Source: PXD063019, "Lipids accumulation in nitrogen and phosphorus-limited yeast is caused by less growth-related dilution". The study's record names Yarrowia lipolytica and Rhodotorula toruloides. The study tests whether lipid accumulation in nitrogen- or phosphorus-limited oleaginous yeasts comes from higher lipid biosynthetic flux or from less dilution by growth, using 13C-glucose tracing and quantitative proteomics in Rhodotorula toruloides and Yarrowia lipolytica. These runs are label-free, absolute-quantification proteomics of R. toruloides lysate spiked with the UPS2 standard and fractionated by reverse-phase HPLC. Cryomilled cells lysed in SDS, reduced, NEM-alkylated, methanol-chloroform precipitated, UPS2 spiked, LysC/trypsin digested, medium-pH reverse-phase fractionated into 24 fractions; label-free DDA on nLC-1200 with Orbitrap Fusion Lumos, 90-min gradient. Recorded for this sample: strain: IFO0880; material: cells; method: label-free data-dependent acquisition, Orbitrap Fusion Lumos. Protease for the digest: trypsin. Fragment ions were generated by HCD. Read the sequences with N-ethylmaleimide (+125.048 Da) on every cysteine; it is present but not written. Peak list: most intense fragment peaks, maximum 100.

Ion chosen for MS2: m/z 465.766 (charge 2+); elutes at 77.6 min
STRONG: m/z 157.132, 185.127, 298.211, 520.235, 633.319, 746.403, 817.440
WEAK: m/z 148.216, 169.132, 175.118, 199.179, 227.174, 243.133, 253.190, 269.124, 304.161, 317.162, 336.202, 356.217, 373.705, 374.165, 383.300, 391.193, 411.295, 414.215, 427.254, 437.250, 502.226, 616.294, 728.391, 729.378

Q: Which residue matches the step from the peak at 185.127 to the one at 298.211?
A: They sit 113.084 apart, and that matches leucine or isoleucine (L/I) (residue mass 113.084).

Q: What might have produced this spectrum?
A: LALLESER
Confidence in the match: very strong, 99%

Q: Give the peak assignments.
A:
m/z 175.118: y(1)
m/z 304.161: y(2)
m/z 391.193: y(3)
m/z 520.235: y(4)
m/z 633.319: y(5)
m/z 317.162: y(5)++
m/z 746.403: y(6)
m/z 373.705: y(6)++
m/z 817.440: y(7)
m/z 185.127: b(2)
m/z 298.211: b(3)
m/z 411.295: b(4)
m/z 374.165: y(3)-NH3
m/z 502.226: y(4)-H2O
m/z 616.294: y(5)-NH3
m/z 728.391: y(6)-H2O
m/z 729.378: y(6)-NH3
m/z 157.132: a(2)
m/z 383.300: a(4)
m/z 199.179: internal LL-CO
m/z 227.174: internal LL
m/z 243.133: internal LE
m/z 356.217: internal LLE
m/z 427.254: internal ALLE